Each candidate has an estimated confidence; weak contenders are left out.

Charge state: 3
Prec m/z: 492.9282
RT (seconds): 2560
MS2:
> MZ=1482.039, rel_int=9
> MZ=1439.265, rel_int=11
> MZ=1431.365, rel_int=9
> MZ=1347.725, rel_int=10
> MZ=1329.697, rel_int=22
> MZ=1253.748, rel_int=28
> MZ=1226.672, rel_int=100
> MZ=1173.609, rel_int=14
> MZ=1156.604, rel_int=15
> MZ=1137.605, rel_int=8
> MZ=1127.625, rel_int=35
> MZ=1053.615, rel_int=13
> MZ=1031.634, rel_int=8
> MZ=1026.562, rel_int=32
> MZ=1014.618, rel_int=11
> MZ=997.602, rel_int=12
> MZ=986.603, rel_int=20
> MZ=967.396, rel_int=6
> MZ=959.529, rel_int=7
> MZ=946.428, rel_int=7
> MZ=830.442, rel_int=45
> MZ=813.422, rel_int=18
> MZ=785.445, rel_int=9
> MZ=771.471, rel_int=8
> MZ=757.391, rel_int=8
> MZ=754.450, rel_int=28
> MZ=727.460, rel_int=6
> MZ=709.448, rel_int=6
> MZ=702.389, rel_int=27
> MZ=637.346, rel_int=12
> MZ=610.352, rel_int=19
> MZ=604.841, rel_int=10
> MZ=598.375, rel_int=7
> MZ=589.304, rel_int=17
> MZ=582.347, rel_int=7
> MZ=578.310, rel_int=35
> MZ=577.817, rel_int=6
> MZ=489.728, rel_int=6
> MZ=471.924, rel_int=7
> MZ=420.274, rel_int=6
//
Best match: EEFLKQIREVW 99%
Mods: none; Elemental formula: C69H105N17O19; Error: -9.8 ppm; Intensity explained: 38%; Bonds covered: 5 of 10; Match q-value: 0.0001; From protein: Cytoplasmic dynein 1 heavy chain 1 (DYNC1H1, Q14204); Location: 1460-1470; Species: Homo sapiens; Order not fixed by the main ion series: E2-K5, R8-E9, V10-W11
Labelled peaks:
y6: 830.442
b9-H2O^2: 578.310
b8-H2O: 1026.562
y5: 702.389
y10-H2O: 1329.697
y6-NH3: 813.422
y4: 589.304
b9-NH3: 1156.604
b9: 1173.609
y8-H2O: 1053.615
y10: 1347.725
b6-H2O: 757.391

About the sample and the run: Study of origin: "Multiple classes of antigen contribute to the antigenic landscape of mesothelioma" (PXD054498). The sample analysed here came from Homo sapiens. Conditions of this sample: material: pleural effusion cells; clinical group: epithelioid malignant pleural mesothelioma; extract: HLA class I peptides (W6/32 immunoprecipitation). The analysis was done without digesting the sample with a protease. Instrument = Bruker Daltonics timsTOF series.